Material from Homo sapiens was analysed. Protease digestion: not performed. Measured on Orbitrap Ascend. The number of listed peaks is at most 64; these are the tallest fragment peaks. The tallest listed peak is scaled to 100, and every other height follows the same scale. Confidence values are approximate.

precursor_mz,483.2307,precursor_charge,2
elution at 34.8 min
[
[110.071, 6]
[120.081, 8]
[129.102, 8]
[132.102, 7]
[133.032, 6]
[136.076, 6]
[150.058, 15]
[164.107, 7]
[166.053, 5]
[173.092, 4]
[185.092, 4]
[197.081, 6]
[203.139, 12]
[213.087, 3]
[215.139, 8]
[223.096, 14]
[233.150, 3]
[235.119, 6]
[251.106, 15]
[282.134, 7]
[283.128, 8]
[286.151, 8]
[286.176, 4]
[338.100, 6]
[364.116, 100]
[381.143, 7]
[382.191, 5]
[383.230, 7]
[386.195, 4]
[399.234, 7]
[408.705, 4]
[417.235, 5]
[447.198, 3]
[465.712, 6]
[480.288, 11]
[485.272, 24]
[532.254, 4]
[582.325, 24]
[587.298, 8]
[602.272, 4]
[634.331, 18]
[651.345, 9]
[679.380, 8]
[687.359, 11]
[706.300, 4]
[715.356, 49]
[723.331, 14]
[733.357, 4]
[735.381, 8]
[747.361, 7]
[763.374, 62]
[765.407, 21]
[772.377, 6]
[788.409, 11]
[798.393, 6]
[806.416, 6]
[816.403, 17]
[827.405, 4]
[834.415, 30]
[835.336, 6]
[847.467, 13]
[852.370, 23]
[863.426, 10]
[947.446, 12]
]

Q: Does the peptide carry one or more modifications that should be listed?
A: No.

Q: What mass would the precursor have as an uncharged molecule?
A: 964.447 Da, the result of (m/z minus 1.00728) times 2.

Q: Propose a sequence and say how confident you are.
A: IERMGQTM (prob. 99%)

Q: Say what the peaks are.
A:
* 715.356 = b6
* 852.370 = y7
* 816.403 = b7
* 150.058 = y1
* 251.106 = y2
* 723.331 = y6
* 788.409 = a7
* 687.359 = a6
* 215.139 = a2
* 587.298 = b5
* 399.234 = b3
* 798.393 = b7-H2O
* 835.336 = y7-NH3
* 408.705 = b7(2+)
* 706.300 = y6-NH3

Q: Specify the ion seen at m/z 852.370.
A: mz=852.370; ion=y7; description=the last 7 residues (ERMGQTM), charge 1+

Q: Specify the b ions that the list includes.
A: b3, b5, b6 and b7.